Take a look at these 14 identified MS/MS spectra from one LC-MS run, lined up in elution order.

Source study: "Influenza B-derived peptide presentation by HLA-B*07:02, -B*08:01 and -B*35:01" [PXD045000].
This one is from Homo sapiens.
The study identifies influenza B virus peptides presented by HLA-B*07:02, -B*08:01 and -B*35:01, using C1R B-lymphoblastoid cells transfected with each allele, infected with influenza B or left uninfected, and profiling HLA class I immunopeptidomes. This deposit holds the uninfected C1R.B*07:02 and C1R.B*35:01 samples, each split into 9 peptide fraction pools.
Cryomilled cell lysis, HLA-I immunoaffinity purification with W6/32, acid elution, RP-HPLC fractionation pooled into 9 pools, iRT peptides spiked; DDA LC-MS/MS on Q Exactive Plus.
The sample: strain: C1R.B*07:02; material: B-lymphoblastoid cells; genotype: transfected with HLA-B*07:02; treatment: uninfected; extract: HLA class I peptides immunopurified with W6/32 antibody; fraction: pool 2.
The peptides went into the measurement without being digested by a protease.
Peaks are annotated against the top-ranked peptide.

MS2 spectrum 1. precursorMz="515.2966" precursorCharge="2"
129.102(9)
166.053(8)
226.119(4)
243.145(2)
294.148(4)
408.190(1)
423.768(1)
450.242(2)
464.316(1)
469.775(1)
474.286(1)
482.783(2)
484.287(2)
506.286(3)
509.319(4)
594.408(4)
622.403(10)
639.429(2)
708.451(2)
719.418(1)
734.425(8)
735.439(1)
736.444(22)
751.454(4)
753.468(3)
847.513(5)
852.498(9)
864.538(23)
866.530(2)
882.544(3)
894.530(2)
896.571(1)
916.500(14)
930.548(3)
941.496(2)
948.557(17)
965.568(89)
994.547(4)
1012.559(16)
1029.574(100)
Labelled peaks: 166.05 [y1], 294.15 [y2], 408.19 [y3], 423.77 [b8-H2O++], 450.24 [y8-NH3++], 506.29 [prec-H2O++], 509.32 [b5], 594.41 [a6], 622.40 [b6], 708.45 [a7], 719.42 [b7-NH3], 736.44 [b7], 847.51 [b8-NH3], 852.50 [y8-CH4SO], 864.54 [b8], 916.50 [y8]
Putative peptide: IPRAAINKM[+15.9949] (99%)
Modifications: oxidation on M9 | Monoisotopic mass: 1028.5801 Da | Taxon: Homo sapiens

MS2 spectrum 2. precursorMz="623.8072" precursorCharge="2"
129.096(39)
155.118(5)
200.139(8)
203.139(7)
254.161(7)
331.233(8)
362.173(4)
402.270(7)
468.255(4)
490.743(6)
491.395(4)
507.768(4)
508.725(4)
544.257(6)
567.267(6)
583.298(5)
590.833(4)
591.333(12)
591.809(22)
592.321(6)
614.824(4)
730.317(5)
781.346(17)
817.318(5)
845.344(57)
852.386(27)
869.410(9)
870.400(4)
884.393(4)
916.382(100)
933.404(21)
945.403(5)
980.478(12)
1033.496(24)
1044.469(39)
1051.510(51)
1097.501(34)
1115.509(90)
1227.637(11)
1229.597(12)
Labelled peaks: 200.14 [internal AK], 203.14 [y2], 254.16 [internal PR], 331.23 [y3], 402.27 [y4], 468.26 [b4], 591.81 [prec-CH4SO++], 730.32 [b6], 781.35 [b7-CH4SO], 845.34 [b7], 852.39 [b8-CH4SO], 916.38 [b8], 980.48 [b9-CH4SO], 1044.47 [b9], 1051.51 [b10-CH4SO], 1097.50 [b10-H2O], 1115.51 [b10]
Putative peptide: VPRDM[+15.9949]DDAKAL (99%)
Modifications: oxidation on M5 | Monoisotopic mass: 1245.6023 Da | Taxon: Homo sapiens

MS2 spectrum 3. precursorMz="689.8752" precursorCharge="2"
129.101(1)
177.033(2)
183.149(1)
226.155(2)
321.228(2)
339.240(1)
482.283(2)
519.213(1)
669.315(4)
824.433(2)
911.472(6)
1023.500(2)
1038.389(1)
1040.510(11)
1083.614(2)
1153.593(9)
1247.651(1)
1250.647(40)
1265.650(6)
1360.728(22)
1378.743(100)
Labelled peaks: 226.16 [b2], 321.23 [b3-H2O], 339.24 [b3], 482.28 [y4], 824.43 [y7], 911.47 [y8], 1040.51 [y9], 1153.59 [y10], 1247.65 [b11], 1250.65 [y11], 1378.74 [prec]
Putative peptide: KPIESDNIGHRL (99%)
Modifications: none | Monoisotopic mass: 1377.7365 Da | Taxon: Homo sapiens

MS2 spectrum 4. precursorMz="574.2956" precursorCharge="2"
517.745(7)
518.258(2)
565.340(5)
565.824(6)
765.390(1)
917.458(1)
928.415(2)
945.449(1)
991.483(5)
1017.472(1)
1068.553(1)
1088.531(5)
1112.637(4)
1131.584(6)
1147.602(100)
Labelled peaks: 765.39 [y6], 917.46 [a7], 928.42 [b7-NH3], 945.45 [b7], 991.48 [y8]
Putative peptide: RPENYREAL (90%)
Modifications: none | Monoisotopic mass: 1146.5782 Da | Taxon: Homo sapiens

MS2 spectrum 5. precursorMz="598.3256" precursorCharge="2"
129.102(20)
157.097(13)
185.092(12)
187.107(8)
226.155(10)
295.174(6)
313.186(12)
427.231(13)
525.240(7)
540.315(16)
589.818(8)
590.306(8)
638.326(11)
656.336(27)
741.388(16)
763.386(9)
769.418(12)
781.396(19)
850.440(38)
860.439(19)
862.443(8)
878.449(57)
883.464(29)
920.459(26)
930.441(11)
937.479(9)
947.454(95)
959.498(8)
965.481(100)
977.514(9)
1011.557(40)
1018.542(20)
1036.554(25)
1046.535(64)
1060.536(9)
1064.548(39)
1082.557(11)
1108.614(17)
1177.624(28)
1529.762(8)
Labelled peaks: 157.10 [a2], 185.09 [b2], 187.11 [internal SV], 226.16 [internal PK], 295.17 [b3-H2O], 313.19 [b3], 427.23 [b4], 540.32 [b5], 589.82 [prec-NH3++], 638.33 [y7-H2O], 656.34 [y7], 741.39 [b8], 769.42 [y8], 860.44 [b9-H2O], 878.45 [b9], 883.46 [y9], 937.48 [a10], 965.48 [b10], 1011.56 [y10], 1036.55 [a11], 1046.54 [b11-H2O], 1064.55 [b11], 1108.61 [y11]
Putative peptide: SPKNIGGSHSVL (99%)
Modifications: none | Monoisotopic mass: 1194.6357 Da | Taxon: Homo sapiens

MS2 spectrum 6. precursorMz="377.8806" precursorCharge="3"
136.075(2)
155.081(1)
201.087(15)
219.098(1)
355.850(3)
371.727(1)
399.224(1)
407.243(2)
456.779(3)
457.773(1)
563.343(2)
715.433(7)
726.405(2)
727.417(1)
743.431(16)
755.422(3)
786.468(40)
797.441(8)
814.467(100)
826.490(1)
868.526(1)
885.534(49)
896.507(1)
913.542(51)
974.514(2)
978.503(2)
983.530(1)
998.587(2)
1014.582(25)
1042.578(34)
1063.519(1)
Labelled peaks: 136.08 [immonium Y], 201.09 [y2-H2O], 219.10 [y2], 399.22 [b7-NH3++], 563.34 [b5-NH3], 715.43 [a6], 726.41 [b6-NH3], 743.43 [b6], 786.47 [a7], 797.44 [b7-NH3], 814.47 [b7], 896.51 [b8-NH3], 913.54 [b8], 1014.58 [a9], 1042.58 [b9]
Putative peptide: RPRAVYAVEA (90%)
Modifications: none | Monoisotopic mass: 1130.6196 Da | Taxon: Homo sapiens

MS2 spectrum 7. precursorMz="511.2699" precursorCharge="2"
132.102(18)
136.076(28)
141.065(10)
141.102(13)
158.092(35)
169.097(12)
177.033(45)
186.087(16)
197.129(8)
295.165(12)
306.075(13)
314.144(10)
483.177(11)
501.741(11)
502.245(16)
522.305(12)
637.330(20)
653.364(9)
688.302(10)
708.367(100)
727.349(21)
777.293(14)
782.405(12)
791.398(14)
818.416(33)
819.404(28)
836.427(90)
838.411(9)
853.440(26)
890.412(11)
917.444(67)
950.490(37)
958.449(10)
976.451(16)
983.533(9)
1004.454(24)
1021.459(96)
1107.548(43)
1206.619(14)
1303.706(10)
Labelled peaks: 132.10 [y1], 141.10 [a2], 169.10 [b2], 653.36 [y6], 782.41 [y7], 853.44 [y8], 950.49 [y9]
Putative peptide: APAETSHPVL (90%)
Modifications: none | Monoisotopic mass: 1020.5240 Da | Taxon: Homo sapiens

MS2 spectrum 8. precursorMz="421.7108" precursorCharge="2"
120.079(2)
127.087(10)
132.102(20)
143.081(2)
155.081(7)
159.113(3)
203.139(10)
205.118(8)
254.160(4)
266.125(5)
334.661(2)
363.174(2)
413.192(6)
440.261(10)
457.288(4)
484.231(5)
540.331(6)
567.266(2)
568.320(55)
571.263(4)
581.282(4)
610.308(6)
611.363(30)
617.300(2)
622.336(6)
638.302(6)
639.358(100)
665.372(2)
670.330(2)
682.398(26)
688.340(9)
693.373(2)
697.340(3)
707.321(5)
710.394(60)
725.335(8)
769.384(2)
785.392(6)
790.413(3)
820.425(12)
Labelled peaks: 120.08 [immonium F], 127.09 [a2], 155.08 [b2], 205.12 [y2], 363.17 [b8++], 413.19 [prec-NH3++], 567.27 [b6], 610.31 [a7], 617.30 [y6], 638.30 [b7], 670.33 [y7-H2O], 688.34 [y7], 697.34 [a8], 707.32 [b8-H2O], 725.34 [b8], 785.39 [y8]
Putative peptide: GPAGHFASV (99%)
Modifications: none | Monoisotopic mass: 841.4083 Da | Taxon: Homo sapiens

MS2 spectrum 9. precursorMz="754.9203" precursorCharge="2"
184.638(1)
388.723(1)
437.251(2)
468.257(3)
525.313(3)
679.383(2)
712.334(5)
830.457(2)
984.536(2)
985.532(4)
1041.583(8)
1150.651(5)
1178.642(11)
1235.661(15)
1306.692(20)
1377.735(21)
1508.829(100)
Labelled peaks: 388.72 [b8++], 437.25 [b9++], 468.26 [y5], 525.31 [b5], 679.38 [b7], 830.46 [y9], 984.54 [y11], 1041.58 [b11], 1150.65 [a12], 1178.64 [b12], 1235.66 [b13], 1306.69 [b14], 1377.74 [b15], 1508.83 [prec]
Putative peptide: IPRGTPGPPPAHGAAL (99%)
Modifications: none | Monoisotopic mass: 1507.8259 Da | Taxon: Homo sapiens

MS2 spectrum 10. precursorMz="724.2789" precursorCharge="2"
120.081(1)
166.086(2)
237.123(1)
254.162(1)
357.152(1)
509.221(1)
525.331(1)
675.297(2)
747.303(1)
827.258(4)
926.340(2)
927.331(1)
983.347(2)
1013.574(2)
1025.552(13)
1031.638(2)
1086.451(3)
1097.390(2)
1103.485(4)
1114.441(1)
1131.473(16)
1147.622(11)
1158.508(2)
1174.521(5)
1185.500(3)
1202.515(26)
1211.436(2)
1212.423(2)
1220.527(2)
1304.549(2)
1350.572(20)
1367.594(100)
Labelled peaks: 120.08 [immonium F], 166.09 [y1], 237.12 [y2], 1097.39 [b12], 1211.44 [b14]
Putative peptide: SASDCFGSNGNGGGAF (90%)
Modifications: none | Monoisotopic mass: 1446.5470 Da | Taxon: Homo sapiens

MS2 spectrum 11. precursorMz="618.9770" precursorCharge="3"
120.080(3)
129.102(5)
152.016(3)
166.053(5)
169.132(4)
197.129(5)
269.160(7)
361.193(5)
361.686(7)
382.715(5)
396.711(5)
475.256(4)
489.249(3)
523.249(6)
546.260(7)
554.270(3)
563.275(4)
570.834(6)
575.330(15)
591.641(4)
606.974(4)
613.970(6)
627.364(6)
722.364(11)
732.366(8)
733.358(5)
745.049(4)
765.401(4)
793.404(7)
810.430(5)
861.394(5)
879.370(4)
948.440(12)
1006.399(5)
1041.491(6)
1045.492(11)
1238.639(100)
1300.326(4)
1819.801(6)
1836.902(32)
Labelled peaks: 120.08 [immonium F], 269.16 [y2], 361.19 [b6-H2O++], 361.69 [b6-NH3++], 396.71 [b7-H2O++], 489.25 [b9-NH3++], 523.25 [y9++], 575.33 [b5-NH3], 722.36 [b6-NH3], 732.37 [y6], 793.40 [b7-NH3], 810.43 [b7], 948.44 [y8], 1045.49 [y9]
Putative peptide: QPRPLM[+15.9949]APSETQFSHL (90%)
Modifications: oxidation on M6 | Monoisotopic mass: 1853.9094 Da | Taxon: Homo sapiens

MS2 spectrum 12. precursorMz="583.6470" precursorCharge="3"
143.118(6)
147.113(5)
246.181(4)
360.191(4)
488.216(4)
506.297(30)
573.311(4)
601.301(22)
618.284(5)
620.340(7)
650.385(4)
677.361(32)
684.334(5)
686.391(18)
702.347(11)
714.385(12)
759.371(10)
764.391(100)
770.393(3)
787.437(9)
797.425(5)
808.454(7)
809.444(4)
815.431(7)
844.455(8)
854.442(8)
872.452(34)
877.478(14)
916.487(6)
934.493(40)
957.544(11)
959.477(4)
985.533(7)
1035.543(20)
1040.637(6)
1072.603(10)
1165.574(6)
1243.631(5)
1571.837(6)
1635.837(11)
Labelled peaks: 147.11 [y1], 246.18 [y2], 360.19 [internal PYV], 488.22 [internal PKM[+15.9949]D], 506.30 [y4], 601.30 [b5], 620.34 [y5], 650.39 [b6-CH4SO], 677.36 [y6], 686.39 [a6], 702.35 [internal PKM[+15.9949]DIT], 714.39 [b6], 764.39 [y7], 787.44 [a7], 797.43 [b7-H2O], 808.45 [b8-CH4SO], 815.43 [b7], 844.46 [a8], 854.44 [b8-H2O], 872.45 [b8], 877.48 [y8], 916.49 [y9-H2O], 934.49 [y9], 957.54 [a9], 985.53 [b9], 1035.54 [y10], 1243.63 [b12], 1571.84 [y15-CH4SO], 1635.84 [y15]
Putative peptide: LPKM[+15.9949]DITGLSGNPYVK (99%)
Modifications: oxidation on M4 | Monoisotopic mass: 1747.9179 Da | Taxon: Homo sapiens

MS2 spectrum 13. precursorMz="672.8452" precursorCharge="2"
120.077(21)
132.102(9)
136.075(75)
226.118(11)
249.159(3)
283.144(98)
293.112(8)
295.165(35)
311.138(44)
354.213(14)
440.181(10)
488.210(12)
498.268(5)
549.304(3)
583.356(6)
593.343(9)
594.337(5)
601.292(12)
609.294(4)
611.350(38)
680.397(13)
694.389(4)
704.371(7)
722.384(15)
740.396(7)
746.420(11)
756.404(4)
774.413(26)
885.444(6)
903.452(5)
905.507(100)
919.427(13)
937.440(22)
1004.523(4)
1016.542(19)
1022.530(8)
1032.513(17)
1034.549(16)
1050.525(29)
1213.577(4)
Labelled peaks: 132.10 [y1], 136.08 [immonium Y], 226.12 [internal PQ], 283.14 [a2], 293.11 [internal YE], 295.17 [y2], 311.14 [b2], 354.21 [internal PQK], 440.18 [b3], 498.27 [internal PQKGS], 611.35 [internal PQKGSI], 680.40 [y6], 905.51 [y8], 919.43 [b8-H2O], 937.44 [b8], 1016.54 [y9-H2O], 1022.53 [a9], 1032.51 [b9-H2O], 1034.55 [y9], 1050.53 [b9], 1213.58 [b10]
Putative peptide: FYEPQKGSIYL (99%)
Modifications: none | Monoisotopic mass: 1343.6762 Da | Taxon: Homo sapiens

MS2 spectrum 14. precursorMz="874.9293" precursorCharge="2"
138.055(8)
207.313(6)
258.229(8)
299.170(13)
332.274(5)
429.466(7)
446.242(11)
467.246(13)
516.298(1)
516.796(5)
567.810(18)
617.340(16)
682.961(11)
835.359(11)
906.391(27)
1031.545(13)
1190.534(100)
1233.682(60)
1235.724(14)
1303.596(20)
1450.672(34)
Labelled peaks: 299.17 [b3], 446.24 [b4], 835.36 [y7], 906.39 [y8], 1190.53 [y11], 1450.67 [y13]
Putative peptide: GLQFLGNIASRNEDSQ (90%)
Modifications: none | Monoisotopic mass: 1747.8489 Da | Taxon: Homo sapiens